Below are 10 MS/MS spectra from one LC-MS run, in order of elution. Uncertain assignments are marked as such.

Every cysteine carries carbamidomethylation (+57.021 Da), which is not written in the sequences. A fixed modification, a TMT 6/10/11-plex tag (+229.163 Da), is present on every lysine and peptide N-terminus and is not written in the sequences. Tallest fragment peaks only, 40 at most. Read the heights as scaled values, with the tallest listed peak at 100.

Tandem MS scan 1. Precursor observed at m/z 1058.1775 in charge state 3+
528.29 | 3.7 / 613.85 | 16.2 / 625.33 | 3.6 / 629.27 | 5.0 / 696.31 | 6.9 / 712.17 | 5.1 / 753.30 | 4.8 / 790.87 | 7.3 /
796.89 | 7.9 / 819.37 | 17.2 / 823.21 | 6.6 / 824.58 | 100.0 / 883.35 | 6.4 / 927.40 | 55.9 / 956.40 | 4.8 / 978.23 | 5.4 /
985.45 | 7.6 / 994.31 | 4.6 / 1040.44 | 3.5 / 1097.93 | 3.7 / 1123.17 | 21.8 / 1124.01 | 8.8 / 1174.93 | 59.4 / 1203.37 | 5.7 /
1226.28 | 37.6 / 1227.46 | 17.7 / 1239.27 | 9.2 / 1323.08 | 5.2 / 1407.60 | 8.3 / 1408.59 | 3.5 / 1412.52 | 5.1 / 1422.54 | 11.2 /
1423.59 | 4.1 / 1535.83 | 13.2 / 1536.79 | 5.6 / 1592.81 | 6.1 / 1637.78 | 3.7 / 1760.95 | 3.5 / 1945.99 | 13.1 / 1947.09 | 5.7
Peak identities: 528.29 (y6), 629.27 (y7 +T), 927.40 (y10 +P[+15.9949]GQ), 1226.28 (y13 +P[+15.9949]GE), 613.85 (y13++), 1412.52 (y15 +GE), 790.87 (y17++ +PA), 1637.78 (y18 +G), 819.37 (y18++), 883.35 (y19++ +Q), 985.45 (y21++ +GF), 1097.93 (y23++ +PQ), 1174.93 (y25++ +PG), 1239.27 (y27++ +GA), 625.33 (b5), 696.31 (b6 +A), 753.30 (b7 +G), 824.58 (b8 +A), 1203.37 (b12), 1407.60 (b14 +GF), 1535.83 (b15 +Q), 1592.81 (b16 +G), 796.89 (b16++), 1760.95 (b18 +PA), 1123.17 (b23++), 1323.08 (b27++), 1040.44 (y22-H2O++), 1227.46 (y13 13C), 1408.59 (b14 13C), 1536.79 (b15 13C)
Ranked matches:
* GPP[+15.9949]GAAGAPGPQGFQGPAGEP[+15.9949]GEP[+15.9949]GQTGPAGAR [35%]

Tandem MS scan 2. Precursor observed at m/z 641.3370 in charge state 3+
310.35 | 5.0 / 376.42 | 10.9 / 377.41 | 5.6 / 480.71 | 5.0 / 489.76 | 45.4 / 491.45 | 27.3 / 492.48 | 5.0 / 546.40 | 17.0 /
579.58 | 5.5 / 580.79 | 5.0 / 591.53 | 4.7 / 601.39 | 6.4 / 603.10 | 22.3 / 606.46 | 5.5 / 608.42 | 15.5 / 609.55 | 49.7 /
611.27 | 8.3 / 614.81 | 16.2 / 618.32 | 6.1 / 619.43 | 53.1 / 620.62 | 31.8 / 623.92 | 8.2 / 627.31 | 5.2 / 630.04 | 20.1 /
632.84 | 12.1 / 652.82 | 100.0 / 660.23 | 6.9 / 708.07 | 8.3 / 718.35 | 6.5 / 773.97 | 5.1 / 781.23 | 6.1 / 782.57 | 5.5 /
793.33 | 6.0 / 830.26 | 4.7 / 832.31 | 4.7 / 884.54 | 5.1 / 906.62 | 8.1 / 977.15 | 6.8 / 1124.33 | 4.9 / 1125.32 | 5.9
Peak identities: 376.42 (y1 +K), 491.45 (y2 +N[+0.9840]), 619.43 (y3 +Q), 310.35 (y3++), 718.35 (y4 +V), 611.27 (y8++), 782.57 (y11++ +VDE), 603.10 (b8++), 652.82 (b9++ +V), 601.39 (y3-H2O), 492.48 (y2 13C)
Ranked matches:
* EVDEQM[+15.9949]LNVQN[+0.9840]K [95%]

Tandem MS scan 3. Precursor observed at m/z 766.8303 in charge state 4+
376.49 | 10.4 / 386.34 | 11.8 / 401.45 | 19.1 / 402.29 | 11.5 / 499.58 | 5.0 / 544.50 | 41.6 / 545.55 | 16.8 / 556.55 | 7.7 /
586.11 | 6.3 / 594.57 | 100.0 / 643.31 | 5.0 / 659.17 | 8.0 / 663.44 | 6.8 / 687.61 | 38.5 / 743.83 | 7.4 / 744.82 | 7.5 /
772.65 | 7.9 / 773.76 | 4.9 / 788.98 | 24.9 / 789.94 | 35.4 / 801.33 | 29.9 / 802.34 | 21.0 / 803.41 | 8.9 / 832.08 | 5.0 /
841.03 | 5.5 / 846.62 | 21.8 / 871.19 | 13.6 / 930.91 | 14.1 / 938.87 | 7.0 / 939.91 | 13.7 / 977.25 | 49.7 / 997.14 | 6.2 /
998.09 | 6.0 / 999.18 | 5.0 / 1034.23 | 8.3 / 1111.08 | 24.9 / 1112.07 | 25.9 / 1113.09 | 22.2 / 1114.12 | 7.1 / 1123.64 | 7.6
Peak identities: 376.49 (y1 +K), 544.50 (y3 +PA), 801.33 (y5 +PC), 401.45 (y5++), 788.98 (y12++), 772.65 (b11++), 938.87 (b14++ +FGE), 545.55 (y3 13C)
Ranked matches:
* SECCCANPDYGFGEPCQPCPAK picked at isotope +2 [65%]
* SECCCANPDYGFGEPCQ[+0.9840]PCPAK picked at isotope +1 [20%]

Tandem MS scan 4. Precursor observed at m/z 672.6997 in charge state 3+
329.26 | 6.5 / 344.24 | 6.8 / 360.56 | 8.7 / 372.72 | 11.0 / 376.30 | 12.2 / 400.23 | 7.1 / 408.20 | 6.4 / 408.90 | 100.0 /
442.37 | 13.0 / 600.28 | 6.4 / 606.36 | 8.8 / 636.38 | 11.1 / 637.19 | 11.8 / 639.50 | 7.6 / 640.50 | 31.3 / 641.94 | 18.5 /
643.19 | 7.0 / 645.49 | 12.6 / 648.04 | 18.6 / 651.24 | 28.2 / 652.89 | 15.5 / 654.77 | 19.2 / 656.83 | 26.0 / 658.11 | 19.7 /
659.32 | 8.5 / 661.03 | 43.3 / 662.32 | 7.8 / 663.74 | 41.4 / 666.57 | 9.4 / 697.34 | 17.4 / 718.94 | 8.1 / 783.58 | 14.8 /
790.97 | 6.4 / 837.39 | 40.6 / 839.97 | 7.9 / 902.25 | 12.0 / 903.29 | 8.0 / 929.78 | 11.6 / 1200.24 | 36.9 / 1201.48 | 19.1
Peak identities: 658.11 (y11++), 408.90 (b3++ +KNN[+0.9840]), 654.77 (b8++), 718.94 (b9++ +E), 783.58 (b10++ +E), 839.97 (b11++ +L), 645.49 (b8-H2O++)
Ranked matches:
* KNN[+0.9840]SGLSFEELYR [45%]
* KN[+0.9840]NSGLSFEELYR [10%]

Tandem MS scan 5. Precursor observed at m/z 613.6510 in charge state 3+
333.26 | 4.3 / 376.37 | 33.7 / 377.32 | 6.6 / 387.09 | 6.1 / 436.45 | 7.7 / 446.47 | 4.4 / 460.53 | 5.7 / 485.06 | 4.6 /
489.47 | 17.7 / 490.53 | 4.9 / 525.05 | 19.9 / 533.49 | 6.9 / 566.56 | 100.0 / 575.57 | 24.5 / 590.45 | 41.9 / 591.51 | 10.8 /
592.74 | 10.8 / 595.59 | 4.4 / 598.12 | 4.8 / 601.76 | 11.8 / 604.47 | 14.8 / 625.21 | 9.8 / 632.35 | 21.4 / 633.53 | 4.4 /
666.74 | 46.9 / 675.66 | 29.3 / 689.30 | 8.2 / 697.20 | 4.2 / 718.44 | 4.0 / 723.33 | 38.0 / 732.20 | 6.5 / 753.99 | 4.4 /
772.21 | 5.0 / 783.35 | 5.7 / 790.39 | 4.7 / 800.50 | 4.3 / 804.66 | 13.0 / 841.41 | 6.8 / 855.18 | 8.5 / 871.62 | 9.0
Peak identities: 333.26 (y3 +TGR), 446.47 (y4 +L), 485.06 (y8++), 732.20 (y14++), 533.49 (b3 +M[+15.9949]VG), 632.35 (b4 +V), 800.50 (b6 +PA), 871.62 (b7 +A), 436.45 (b7++), 753.99 (b12++), 804.66 (b13++ +T), 604.47 (y11++ or a4), 633.53 (b4 13C)
Ranked matches:
* M[+15.9949]VGVPAALDMM[+31.9898]LTGR [45%]
* M[+15.9949]VGVPAALDM[+31.9898]MLTGR [40%]

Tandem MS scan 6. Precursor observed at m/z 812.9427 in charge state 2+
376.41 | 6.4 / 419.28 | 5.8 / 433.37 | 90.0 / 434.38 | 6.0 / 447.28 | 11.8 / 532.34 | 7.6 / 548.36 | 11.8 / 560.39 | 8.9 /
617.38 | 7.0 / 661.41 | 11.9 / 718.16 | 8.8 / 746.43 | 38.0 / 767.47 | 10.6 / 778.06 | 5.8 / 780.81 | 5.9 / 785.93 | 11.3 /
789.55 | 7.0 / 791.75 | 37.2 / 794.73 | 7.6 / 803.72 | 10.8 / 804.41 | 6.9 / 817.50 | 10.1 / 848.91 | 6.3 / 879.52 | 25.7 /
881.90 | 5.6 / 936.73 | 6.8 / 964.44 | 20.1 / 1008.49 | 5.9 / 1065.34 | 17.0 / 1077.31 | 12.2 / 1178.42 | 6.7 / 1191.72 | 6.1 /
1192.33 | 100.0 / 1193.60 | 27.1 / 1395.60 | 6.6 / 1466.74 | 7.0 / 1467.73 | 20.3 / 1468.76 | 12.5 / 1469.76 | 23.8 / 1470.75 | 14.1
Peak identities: 376.41 (y1 +K), 433.37 (y2 +G), 548.36 (y3 +N[+0.9840]), 661.41 (y4 +L), 879.52 (y6 +AF), 1008.49 (y7 +E), 1065.34 (y8 +G), 447.28 (b2 +GC), 560.39 (b3 +L), 617.38 (b4 +G), 746.43 (b5 +E), 817.50 (b6 +A), 964.44 (b7 +F), 1192.33 (b9 +LN[+0.9840]), 419.28 (a2), 532.34 (a3), 789.55 (a6), 803.72 (prec-H2O++), 434.38 (y2 13C)
Ranked matches:
* GCLGEAFLN[+0.9840]GK [99%]

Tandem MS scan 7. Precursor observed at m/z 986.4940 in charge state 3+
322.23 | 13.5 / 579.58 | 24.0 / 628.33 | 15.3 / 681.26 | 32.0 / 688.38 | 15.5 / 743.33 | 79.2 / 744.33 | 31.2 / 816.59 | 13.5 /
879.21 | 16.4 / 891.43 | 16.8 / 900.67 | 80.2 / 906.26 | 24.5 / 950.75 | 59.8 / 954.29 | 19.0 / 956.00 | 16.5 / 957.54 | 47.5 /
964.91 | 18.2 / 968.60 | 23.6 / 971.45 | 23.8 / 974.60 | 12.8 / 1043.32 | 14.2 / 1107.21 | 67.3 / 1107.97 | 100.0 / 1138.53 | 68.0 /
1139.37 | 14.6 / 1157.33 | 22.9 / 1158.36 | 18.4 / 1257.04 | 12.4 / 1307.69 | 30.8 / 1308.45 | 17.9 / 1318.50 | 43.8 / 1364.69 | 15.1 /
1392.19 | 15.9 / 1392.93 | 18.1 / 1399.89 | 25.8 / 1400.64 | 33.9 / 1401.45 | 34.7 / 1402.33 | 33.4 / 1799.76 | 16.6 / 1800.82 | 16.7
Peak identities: 322.23 (y2 +FR), 681.26 (y5 +ETE), 816.59 (y11++), 1799.76 (y13 +PA), 900.67 (y13++), 957.54 (y14++ +N), 1107.97 (y16++ +YH), 1257.04 (y19++ +ALD), 1307.69 (y20++ +T), 628.33 (b4), 743.33 (b5 +D), 906.26 (b6 +Y), 1043.32 (b7 +H), 1157.33 (b8 +N), 579.58 (b8++), 1138.53 (b16++), 1318.50 (b19++ +ETE), 879.21 (b19+++), 891.43 (y13-H2O++), 1364.69 (b11-H2O), 744.33 (b5 13C), 1158.36 (b8 13C), 1800.82 (y13 13C)
Ranked matches:
* LTALDYHNPAGFNCKDETEFR picked at isotope +1 [98%]

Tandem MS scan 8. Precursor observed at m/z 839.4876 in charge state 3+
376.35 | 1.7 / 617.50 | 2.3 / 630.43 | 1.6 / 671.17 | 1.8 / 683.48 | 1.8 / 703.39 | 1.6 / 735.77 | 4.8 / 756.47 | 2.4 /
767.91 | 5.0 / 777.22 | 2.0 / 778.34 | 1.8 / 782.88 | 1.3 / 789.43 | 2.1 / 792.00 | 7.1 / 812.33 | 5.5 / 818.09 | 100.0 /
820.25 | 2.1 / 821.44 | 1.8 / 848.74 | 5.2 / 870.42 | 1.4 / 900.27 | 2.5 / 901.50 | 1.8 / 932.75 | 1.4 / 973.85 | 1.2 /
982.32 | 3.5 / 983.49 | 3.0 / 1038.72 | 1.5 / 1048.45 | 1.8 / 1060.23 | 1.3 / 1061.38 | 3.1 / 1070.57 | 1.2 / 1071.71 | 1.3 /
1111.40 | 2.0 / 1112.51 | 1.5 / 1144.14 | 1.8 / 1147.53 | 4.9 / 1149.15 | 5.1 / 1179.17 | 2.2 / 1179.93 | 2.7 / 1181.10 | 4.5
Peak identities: 820.25 (y5), 982.32 (b8), 1111.40 (b9 +E), 1061.38 (b16-H2O++), 1112.51 (b9 13C)
Ranked matches:
* SGPVILADEIKNPAM[+15.9949]EK picked at isotope +1 [60%]
* SGPVILADEIKNP[+15.9949]AMEK picked at isotope +1 [5%]

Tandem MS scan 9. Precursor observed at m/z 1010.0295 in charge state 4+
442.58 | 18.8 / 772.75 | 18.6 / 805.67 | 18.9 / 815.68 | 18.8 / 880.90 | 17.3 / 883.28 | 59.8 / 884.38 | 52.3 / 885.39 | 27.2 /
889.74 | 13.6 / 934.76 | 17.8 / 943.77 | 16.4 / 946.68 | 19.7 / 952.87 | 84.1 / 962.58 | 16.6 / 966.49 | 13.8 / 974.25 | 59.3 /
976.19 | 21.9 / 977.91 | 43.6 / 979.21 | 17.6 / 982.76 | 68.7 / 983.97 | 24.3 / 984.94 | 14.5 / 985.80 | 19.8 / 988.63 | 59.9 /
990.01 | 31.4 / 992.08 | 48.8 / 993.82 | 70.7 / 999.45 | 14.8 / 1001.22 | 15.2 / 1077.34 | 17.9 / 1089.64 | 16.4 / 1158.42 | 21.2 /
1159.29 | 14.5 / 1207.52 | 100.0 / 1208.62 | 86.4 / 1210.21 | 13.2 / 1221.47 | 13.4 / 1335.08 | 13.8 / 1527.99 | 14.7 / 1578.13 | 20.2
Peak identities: 883.28 (y6), 442.58 (y6++), 982.76 (y7 +V), 992.08 (y17++), 934.76 (b14++), 1207.52 (b19++), 889.74 (b22+++ +PGV)
Ranked matches:
* RPHDYQPLP[+15.9949]GMSENPSVYVPGVVSTVVPDSAHK picked at isotope +3 [15%]
* M[+15.9949]GPLTFTDVAIKFSLEEWQFLDTAQQNLYR picked at isotope +1 [15%]
* RPHDYQPLPGM[+15.9949]SENPSVYVPGVVSTVVPDSAHK picked at isotope +3 [5%]

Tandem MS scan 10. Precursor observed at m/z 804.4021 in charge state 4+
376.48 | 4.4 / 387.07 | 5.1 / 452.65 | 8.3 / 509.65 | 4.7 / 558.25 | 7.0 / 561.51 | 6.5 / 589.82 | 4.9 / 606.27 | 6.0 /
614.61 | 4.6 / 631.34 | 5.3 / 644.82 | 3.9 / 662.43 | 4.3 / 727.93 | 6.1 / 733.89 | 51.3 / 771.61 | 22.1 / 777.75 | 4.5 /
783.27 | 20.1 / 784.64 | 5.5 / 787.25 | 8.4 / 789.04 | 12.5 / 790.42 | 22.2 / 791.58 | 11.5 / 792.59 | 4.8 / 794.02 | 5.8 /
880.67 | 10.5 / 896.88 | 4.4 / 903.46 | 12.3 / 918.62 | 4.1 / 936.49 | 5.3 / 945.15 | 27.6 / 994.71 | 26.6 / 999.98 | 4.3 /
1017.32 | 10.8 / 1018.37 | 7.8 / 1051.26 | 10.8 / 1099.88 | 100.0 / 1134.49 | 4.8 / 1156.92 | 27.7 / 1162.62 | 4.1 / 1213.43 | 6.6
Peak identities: 880.67 (y14++), 945.15 (y15++ +E), 994.71 (y16++ +V), 1051.26 (y17++ +L), 1099.88 (y18++ +P), 1156.92 (y19++ +N), 771.61 (y19+++), 662.43 (b4), 790.42 (b5 +Q), 903.46 (b6 +L), 1017.32 (b7 +N), 791.58 (b5 13C), 1018.37 (b7 13C)
Ranked matches:
* M[+15.9949]LATQLNPLVEEEQLSSNCVCQIHR [90%]

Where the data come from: The origin of the sample is Homo sapiens. The sample: run type: fraction series; material: hiPSC-derived pancreatic endocrine cells and adult pancreatic islets (mixed in TMT pool); extract: basic pH reversed-phase peptide fraction. For digestion, trypsin was used. Instrument: Orbitrap Fusion; fragmentation: CID. Fragment masses are of low resolution, good to about 0.5 m/z.